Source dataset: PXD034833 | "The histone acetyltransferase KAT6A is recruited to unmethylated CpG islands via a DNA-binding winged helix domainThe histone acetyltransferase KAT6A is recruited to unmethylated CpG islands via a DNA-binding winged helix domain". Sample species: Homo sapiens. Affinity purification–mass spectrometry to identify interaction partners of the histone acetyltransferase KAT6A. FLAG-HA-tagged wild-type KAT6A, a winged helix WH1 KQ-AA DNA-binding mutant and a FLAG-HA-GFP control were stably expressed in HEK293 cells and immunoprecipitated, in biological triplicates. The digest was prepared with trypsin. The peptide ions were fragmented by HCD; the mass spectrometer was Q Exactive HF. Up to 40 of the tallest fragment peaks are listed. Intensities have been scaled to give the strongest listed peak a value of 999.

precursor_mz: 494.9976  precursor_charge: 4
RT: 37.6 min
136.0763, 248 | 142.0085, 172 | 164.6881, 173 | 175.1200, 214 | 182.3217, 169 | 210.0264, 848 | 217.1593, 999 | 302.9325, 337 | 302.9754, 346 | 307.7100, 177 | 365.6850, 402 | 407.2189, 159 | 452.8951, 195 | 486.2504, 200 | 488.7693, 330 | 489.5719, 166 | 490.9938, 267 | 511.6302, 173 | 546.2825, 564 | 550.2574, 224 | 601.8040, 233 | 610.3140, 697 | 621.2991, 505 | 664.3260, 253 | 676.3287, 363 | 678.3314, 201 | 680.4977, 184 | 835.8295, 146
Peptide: YRTEAHQDVVGRFNER, 90%
Calculated mass: 1975.9613 Da | Precursor mass error: +0.0 ppm | Protein match: RNA cytidine acetyltransferase (NAT10, Q9H0A0) | Protein's organism: Homo sapiens | Observed mass: 1975.961 Da
Peaks accounted for: imm(Y) = 136.08, y1 = 175.12, y10(3+) = 407.22, y11(3+) = 452.90, y8(2+) = 488.77, y9(2+) = 546.28, b4 = 550.26, y10-17(2+) = 601.80, y10(2+) = 610.31, b5 = 621.30